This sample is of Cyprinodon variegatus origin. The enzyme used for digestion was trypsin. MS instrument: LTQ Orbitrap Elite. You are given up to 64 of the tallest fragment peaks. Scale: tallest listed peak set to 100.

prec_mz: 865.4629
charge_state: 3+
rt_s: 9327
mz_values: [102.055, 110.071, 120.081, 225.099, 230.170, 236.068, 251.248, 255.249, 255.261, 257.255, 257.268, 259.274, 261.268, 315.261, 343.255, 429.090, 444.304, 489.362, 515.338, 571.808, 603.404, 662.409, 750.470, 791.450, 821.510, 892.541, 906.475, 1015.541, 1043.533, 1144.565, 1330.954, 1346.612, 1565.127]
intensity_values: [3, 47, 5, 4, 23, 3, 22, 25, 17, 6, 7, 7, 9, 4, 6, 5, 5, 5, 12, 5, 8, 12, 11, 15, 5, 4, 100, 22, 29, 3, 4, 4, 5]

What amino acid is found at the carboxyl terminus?
That is leucine or isoleucine (L/I).

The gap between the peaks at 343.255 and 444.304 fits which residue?
They sit 101.049 apart, and that matches threonine (T) (residue mass 101.048).

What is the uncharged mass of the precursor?
By the relation M = (m/z − 1.00728) × 3, M is 2593.367 Da.

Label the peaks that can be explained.
489.362 (y2); 603.404 (y3); 750.470 (y4); 821.510 (y5); 892.541 (y6); 343.255 (b1); 444.304 (b2); 515.338 (b3); 662.409 (b4); 791.450 (b5); 906.475 (b6); 1043.533 (b7); 571.808 (b8^2+); 315.261 (a1); 1015.541 (a7); 102.055 (imm(E)); 110.071 (imm(H)); 120.081 (imm(F)); 230.170 (cleaved tag)

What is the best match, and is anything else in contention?
[TMT6plex]-ITAFEDHVQSMDVAAFNK[TMT6plex]I
Match confidence: very strong, 99%

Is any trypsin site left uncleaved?
1 left uncut: after K18.